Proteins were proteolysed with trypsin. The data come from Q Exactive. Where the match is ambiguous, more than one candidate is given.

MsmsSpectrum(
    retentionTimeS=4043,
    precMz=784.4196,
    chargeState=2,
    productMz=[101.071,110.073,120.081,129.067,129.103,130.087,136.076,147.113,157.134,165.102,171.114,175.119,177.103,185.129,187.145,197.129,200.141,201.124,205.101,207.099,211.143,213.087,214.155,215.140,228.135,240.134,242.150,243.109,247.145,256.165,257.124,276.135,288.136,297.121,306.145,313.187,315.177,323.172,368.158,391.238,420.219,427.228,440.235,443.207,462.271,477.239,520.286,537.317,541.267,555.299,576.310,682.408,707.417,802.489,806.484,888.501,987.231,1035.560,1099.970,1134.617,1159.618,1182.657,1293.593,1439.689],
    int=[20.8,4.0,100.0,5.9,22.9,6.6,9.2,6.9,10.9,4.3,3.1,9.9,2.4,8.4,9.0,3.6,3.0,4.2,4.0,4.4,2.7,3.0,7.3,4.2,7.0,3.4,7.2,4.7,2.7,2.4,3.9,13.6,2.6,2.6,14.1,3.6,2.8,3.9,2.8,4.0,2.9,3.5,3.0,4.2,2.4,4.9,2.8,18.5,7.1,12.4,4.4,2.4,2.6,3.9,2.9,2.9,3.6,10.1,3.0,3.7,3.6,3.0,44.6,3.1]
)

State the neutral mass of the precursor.
1566.825 Da = 2 × (m/z − 1.00728).

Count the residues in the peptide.
Number of residues: 14.

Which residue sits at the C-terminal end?
It is lysine (K).

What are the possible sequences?
#1 TGFQVFLQNAAIMK (firm)

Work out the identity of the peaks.
F immonium	120.08
y1-H2O	129.10
Q immonium	101.07
b3	306.15
y9	1035.56
y1	147.11
y1-NH3	130.09
y3	391.24
int. NAA	257.12
y10	1134.62
int. LQNA	427.23
y8	888.50
b3-H2O	288.14
int. AAI	256.17
y4	462.27

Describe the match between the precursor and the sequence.
The error is +1.2 ppm, given a calculated m/z of 784.4187.

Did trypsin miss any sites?
None.

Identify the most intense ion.
The signal at m/z 120.081 is annotated F immonium: the immonium ion of phenylalanine.

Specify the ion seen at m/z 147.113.
The peak at m/z 147.113 is the ion y1, which here means the last residue (K), charge 1+.